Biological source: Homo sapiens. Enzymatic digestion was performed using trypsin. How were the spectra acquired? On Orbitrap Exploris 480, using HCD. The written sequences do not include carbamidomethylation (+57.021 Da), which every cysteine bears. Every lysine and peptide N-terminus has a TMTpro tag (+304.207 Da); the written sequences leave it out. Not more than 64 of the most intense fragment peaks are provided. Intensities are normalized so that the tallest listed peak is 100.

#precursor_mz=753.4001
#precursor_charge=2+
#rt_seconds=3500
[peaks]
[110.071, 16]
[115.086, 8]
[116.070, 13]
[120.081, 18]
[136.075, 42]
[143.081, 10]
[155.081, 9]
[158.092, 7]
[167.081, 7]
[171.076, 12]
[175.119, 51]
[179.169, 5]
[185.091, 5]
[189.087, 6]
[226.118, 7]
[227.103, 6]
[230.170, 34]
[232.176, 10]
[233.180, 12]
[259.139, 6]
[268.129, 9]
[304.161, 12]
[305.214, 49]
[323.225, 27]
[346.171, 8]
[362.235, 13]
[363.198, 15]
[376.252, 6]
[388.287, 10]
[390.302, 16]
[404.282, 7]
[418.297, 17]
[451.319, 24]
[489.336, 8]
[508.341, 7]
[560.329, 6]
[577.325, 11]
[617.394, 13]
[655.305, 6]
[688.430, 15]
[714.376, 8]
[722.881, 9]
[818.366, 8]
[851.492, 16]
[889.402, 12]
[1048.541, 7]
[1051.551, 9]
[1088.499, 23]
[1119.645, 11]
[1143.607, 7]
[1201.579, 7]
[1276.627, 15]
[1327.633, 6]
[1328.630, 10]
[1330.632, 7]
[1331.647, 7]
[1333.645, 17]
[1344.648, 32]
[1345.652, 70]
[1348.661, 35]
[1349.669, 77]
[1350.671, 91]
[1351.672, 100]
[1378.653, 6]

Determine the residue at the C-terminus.
Arginine, i.e. R.

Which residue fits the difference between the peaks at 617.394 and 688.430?
A residue mass of 71.037, that of alanine (A), matches the observed gap of 71.036.

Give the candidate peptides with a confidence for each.
LAQAYYESTR (99%)

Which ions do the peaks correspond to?
175.12 (y1), 305.21 (whole tag), 136.08 (imm. Y), 1088.50 (y9), 418.30 (b1), 390.30 (a1), 851.49 (b5), 688.43 (b4), 363.20 (y3), 617.39 (b3), 889.40 (y7), 346.17 (y3-NH3), 489.34 (b2), 818.37 (y6), 1143.61 (b7), 158.09 (y1-NH3), 259.14 (y2-NH3), 655.31 (y5)

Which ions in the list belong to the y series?
y1, y3, y5, y6, y7 and y9.

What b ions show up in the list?
b1, b2, b3, b4, b5 and b7.

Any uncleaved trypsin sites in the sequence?
None.

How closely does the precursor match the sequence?
By calculation the m/z is 753.3996, which means an error of +0.7 ppm.